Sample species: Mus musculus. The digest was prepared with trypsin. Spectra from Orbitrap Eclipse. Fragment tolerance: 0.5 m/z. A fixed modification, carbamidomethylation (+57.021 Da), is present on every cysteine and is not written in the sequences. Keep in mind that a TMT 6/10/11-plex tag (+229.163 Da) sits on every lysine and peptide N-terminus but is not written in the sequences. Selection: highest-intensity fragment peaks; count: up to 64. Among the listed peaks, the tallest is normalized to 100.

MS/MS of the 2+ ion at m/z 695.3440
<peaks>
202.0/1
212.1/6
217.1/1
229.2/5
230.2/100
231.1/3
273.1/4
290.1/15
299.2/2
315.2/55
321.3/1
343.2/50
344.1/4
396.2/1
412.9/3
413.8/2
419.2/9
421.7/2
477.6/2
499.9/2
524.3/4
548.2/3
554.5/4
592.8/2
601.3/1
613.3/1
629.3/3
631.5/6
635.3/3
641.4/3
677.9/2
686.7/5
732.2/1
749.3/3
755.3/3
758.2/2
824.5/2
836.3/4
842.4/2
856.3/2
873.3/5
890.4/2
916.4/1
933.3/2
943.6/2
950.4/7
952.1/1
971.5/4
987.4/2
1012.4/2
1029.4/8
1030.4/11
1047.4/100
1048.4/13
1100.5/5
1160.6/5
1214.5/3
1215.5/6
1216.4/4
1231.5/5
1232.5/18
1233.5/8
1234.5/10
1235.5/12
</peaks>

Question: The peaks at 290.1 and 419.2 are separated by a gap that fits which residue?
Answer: The spacing of 129.1 matches glutamate (E), whose residue mass is 129.0.

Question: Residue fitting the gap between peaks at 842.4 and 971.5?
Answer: With a residue mass of 129.0, glutamate (E) matches the gap of 129.1.

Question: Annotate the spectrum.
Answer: 273.1: y2-NH3, 290.1: y2, 315.2: a1, 343.2: b1, 419.2: y3, 524.3: y9(2+), 548.2: y4, 554.5: b3, 635.3: y5, 641.4: b4, 749.3: y6, 755.3: b5, 824.5: b6-H2O, 836.3: y7, 842.4: b6, 943.6: a7, 950.4: y8, 971.5: b7, 1029.4: y9-H2O, 1030.4: y9-NH3, 1047.4: y9, 1048.4: y9 isotope, 1100.5: b8, 1215.5: b9, 1216.4: b9 isotope

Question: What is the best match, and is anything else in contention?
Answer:
1. IPNSNSEEDR [0.99]

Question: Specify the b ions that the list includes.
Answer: b1, b3, b4, b5, b6, b7, b8 and b9.

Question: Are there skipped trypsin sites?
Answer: No.